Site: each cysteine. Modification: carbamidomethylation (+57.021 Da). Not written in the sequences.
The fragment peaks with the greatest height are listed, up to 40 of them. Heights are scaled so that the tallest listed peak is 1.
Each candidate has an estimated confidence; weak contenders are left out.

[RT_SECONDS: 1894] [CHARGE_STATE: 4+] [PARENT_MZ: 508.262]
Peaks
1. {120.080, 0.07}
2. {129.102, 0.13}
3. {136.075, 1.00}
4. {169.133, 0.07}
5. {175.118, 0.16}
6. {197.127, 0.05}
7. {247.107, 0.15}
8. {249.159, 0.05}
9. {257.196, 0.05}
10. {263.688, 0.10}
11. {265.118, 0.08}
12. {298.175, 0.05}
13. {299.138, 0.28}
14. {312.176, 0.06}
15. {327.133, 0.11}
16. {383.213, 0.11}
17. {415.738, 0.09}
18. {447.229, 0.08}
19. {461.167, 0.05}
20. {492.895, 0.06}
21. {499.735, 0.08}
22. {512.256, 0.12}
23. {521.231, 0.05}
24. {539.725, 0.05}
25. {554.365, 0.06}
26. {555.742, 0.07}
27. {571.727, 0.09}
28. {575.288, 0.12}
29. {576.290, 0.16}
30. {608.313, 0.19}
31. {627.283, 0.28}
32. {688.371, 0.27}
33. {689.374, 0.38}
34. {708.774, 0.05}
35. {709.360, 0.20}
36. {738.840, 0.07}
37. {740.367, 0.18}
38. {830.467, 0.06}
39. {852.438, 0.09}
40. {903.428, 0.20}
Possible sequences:
- KKPVTPTM(ox)DIYLDEAHR (near certain)
PTMs: oxidation on M8
Formula: C89H144N24O28S
Share of listed intensity explained: 48%
Protein match: Multifunctional fusion protein (rpoA, A0A060HJ87)
Residues: 1039-1055
Organism: Nitrososphaera viennensis
Measured neutral mass: 2029.019 Da
Residues the ladder does not order: P3-T5, P6-I10
Identified fragments:
| m/z | ion |
|---|---|
| 136.075 | Imm-Y |
| 627.283 | y5 |
| 903.428 | y7 |
| 740.367 | y6 |
| 175.118 | y1 |
| 129.102 | b2^2 |
| 512.256 | y4 |
| 383.213 | y3 |
| 169.133 | int PV-CO |
| 738.840 | y12^2 |
| 492.895 | y12^3 |
| 312.176 | y2 |
| 554.365 | b5 |
| 257.196 | b2 |
| 197.127 | int PV |
| 461.167 | int PTM(ox)D |
| 298.175 | int PVT |

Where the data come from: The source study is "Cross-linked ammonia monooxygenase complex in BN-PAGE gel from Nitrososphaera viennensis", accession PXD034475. The sample is from Nitrososphaera viennensis EN76. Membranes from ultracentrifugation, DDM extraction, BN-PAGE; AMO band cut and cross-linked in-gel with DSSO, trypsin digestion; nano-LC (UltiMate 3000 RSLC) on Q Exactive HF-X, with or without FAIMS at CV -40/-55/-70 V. The protease here was trypsin. Fragmentation was done with HCD.